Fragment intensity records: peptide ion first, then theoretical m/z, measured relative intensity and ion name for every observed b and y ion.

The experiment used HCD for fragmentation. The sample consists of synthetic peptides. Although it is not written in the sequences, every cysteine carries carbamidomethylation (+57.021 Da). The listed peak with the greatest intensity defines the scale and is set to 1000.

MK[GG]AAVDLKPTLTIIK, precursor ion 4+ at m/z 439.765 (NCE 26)
m/z: 147.1128 | ab: 250 | ann: y1 / m/z: 187.1441 | ab: 80 | ann: y3²⁺ / m/z: 187.5965 | ab: 20 | ann: b2²⁺ / m/z: 223.1150 | ab: 50 | ann: b3²⁺ / m/z: 237.6679 | ab: 110 | ann: y4²⁺ / m/z: 258.6336 | ab: 70 | ann: b4²⁺
m/z: 260.1969 | ab: 290 | ann: y2 / m/z: 365.6812 | ab: 50 | ann: b6²⁺ / m/z: 373.2809 | ab: 240 | ann: y3 / m/z: 374.1856 | ab: 140 | ann: b2 / m/z: 393.2602 | ab: 80 | ann: y7²⁺ / m/z: 414.2674 | ab: 50 | ann: y11³⁺
m/z: 445.2228 | ab: 160 | ann: b3 / m/z: 457.3077 | ab: 120 | ann: y8²⁺ / m/z: 474.3286 | ab: 500 | ann: y4 / m/z: 513.8497 | ab: 180 | ann: y9²⁺ / m/z: 516.2599 | ab: 490 | ann: b4 / m/z: 537.3164 | ab: 70 | ann: b14³⁺
m/z: 542.3381 | ab: 70 | ann: y14³⁺ / m/z: 571.3632 | ab: 1000 | ann: y10²⁺ / m/z: 585.3210 | ab: 400 | ann: b10²⁺ / m/z: 615.3283 | ab: 140 | ann: b5 / m/z: 620.8974 | ab: 650 | ann: y11²⁺ / m/z: 641.8630 | ab: 110 | ann: b11²⁺
m/z: 656.4160 | ab: 190 | ann: y12²⁺ / m/z: 691.9345 | ab: 280 | ann: y13²⁺ / m/z: 730.3552 | ab: 100 | ann: b6 / m/z: 785.5131 | ab: 960 | ann: y7 / m/z: 843.4393 | ab: 80 | ann: b7 / m/z: 913.6081 | ab: 50 | ann: y8

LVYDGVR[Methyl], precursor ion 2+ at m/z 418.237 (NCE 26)
m/z: 189.1346 | ab: 40 | ann: y1 / m/z: 213.1598 | ab: 190 | ann: b2 / m/z: 312.1610 | ab: 30 | ann: y5²⁺ / m/z: 345.2245 | ab: 200 | ann: y3 / m/z: 460.2514 | ab: 140 | ann: y4 / m/z: 623.3148 | ab: 1000 | ann: y5
m/z: 722.3832 | ab: 110 | ann: y6

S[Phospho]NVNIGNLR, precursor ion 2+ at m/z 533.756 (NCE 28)
m/z: 175.1190 | ab: 50 | ann: y1 / m/z: 282.0486 | ab: 50 | ann: b2 / m/z: 288.2030 | ab: 40 | ann: y2 / m/z: 381.1170 | ab: 70 | ann: b3 / m/z: 393.2350 | ab: 50 | ann: y7²⁺ / m/z: 402.2459 | ab: 40 | ann: y3
m/z: 459.2674 | ab: 640 | ann: y4 / m/z: 495.1599 | ab: 20 | ann: b4 / m/z: 572.3515 | ab: 280 | ann: y5 / m/z: 608.2440 | ab: 30 | ann: b5 / m/z: 686.3944 | ab: 1000 | ann: y6 / m/z: 785.4628 | ab: 130 | ann: y7
m/z: 899.5057 | ab: 20 | ann: y8

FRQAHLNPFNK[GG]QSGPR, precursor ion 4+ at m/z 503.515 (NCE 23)
m/z: 272.1717 | ab: 40 | ann: y2 / m/z: 272.6455 | ab: 40 | ann: y5²⁺ / m/z: 320.6693 | ab: 110 | ann: b5²⁺ / m/z: 329.1932 | ab: 230 | ann: y3 / m/z: 371.1980 | ab: 30 | ann: b9³⁺ / m/z: 377.2114 | ab: 70 | ann: b6²⁺
m/z: 393.7145 | ab: 140 | ann: y6²⁺ / m/z: 416.2252 | ab: 1000 | ann: y4 / m/z: 434.2328 | ab: 310 | ann: b7²⁺ / m/z: 450.7359 | ab: 30 | ann: y7²⁺ / m/z: 457.9091 | ab: 40 | ann: y11³⁺ / m/z: 482.7592 | ab: 60 | ann: b8²⁺
m/z: 489.9250 | ab: 450 | ann: b11³⁺ / m/z: 503.2725 | ab: 740 | ann: b4 / m/z: 524.2701 | ab: 30 | ann: y8²⁺ / m/z: 527.2745 | ab: 310 | ann: y13³⁺ / m/z: 532.6111 | ab: 380 | ann: b12³⁺ / m/z: 544.2838 | ab: 390 | ann: y5
m/z: 556.2934 | ab: 150 | ann: b9²⁺ / m/z: 561.6218 | ab: 100 | ann: b13³⁺ / m/z: 572.7965 | ab: 300 | ann: y9²⁺ / m/z: 580.6290 | ab: 20 | ann: b14³⁺ / m/z: 613.3149 | ab: 380 | ann: b10²⁺ / m/z: 629.8180 | ab: 100 | ann: y10²⁺
m/z: 640.3314 | ab: 110 | ann: b5 / m/z: 686.3600 | ab: 40 | ann: y11²⁺ / m/z: 734.3839 | ab: 50 | ann: b11²⁺ / m/z: 786.4217 | ab: 30 | ann: y6 / m/z: 867.4584 | ab: 40 | ann: b7 / m/z: 900.4646 | ab: 20 | ann: y7

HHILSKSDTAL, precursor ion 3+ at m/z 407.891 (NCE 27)
m/z: 132.1019 | ab: 1000 | ann: y1 / m/z: 194.6082 | ab: 10 | ann: b3²⁺ / m/z: 203.1390 | ab: 130 | ann: y2 / m/z: 251.1503 | ab: 70 | ann: b4²⁺ / m/z: 275.1251 | ab: 550 | ann: b2 / m/z: 358.7137 | ab: 30 | ann: b6²⁺
m/z: 388.2092 | ab: 390 | ann: b3 / m/z: 402.2298 | ab: 50 | ann: b7²⁺ / m/z: 459.7432 | ab: 270 | ann: b8²⁺ / m/z: 510.2671 | ab: 280 | ann: b9²⁺ / m/z: 545.7856 | ab: 270 | ann: b10²⁺ / m/z: 588.3253 | ab: 130 | ann: b5
m/z: 634.3406 | ab: 20 | ann: y6 / m/z: 716.4202 | ab: 80 | ann: b6 / m/z: 721.3727 | ab: 120 | ann: y7 / m/z: 803.4523 | ab: 20 | ann: b7 / m/z: 834.4567 | ab: 20 | ann: y8 / m/z: 918.4792 | ab: 100 | ann: b8

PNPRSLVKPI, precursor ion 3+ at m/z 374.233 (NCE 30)
m/z: 132.1019 | ab: 20 | ann: y1 / m/z: 212.1030 | ab: 180 | ann: b2 / m/z: 229.1547 | ab: 1000 | ann: y2 / m/z: 333.1901 | ab: 20 | ann: b6²⁺ / m/z: 357.2496 | ab: 50 | ann: y3 / m/z: 382.7243 | ab: 20 | ann: b7²⁺
m/z: 446.7718 | ab: 120 | ann: b8²⁺ / m/z: 455.2976 | ab: 220 | ann: y8²⁺ / m/z: 495.2982 | ab: 10 | ann: b9²⁺ / m/z: 512.3191 | ab: 110 | ann: y9²⁺ / m/z: 665.3729 | ab: 40 | ann: b6 / m/z: 764.4413 | ab: 70 | ann: b7
m/z: 892.5363 | ab: 20 | ann: b8

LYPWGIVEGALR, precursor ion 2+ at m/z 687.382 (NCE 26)
m/z: 277.1547 | ab: 30 | ann: b2 / m/z: 416.2616 | ab: 20 | ann: y4 / m/z: 500.7823 | ab: 10 | ann: y9²⁺ / m/z: 545.3042 | ab: 30 | ann: y5 / m/z: 549.3087 | ab: 1000 | ann: y10²⁺ / m/z: 630.8404 | ab: 50 | ann: y11²⁺
m/z: 644.3726 | ab: 60 | ann: y6 / m/z: 757.4567 | ab: 20 | ann: y7 / m/z: 814.4781 | ab: 140 | ann: y8 / m/z: 1000.5574 | ab: 40 | ann: y9 / m/z: 1097.6102 | ab: 130 | ann: y10

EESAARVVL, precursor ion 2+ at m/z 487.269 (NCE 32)
m/z: 132.1019 | ab: 320 | ann: y1 / m/z: 231.1703 | ab: 70 | ann: y2 / m/z: 259.0925 | ab: 120 | ann: b2 / m/z: 346.1245 | ab: 10 | ann: b3 / m/z: 486.3398 | ab: 110 | ann: y4 / m/z: 557.3770 | ab: 410 | ann: y5
m/z: 628.4141 | ab: 290 | ann: y6 / m/z: 644.2998 | ab: 50 | ann: b6 / m/z: 715.4461 | ab: 1000 | ann: y7 / m/z: 743.3682 | ab: 60 | ann: b7 / m/z: 842.4366 | ab: 40 | ann: b8 / m/z: 844.4887 | ab: 60 | ann: y8

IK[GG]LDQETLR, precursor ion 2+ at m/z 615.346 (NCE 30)
m/z: 175.1190 | ab: 60 | ann: y1 / m/z: 288.2030 | ab: 20 | ann: y2 / m/z: 356.2292 | ab: 140 | ann: b2 / m/z: 389.2507 | ab: 60 | ann: y3 / m/z: 469.3133 | ab: 50 | ann: b3 / m/z: 518.2933 | ab: 50 | ann: y4
m/z: 558.8040 | ab: 360 | ann: y8²⁺ / m/z: 584.3402 | ab: 20 | ann: b4 / m/z: 646.3519 | ab: 190 | ann: y5 / m/z: 761.3788 | ab: 360 | ann: y6 / m/z: 874.4629 | ab: 1000 | ann: y7 / m/z: 942.4891 | ab: 10 | ann: b7
m/z: 1116.6007 | ab: 110 | ann: y8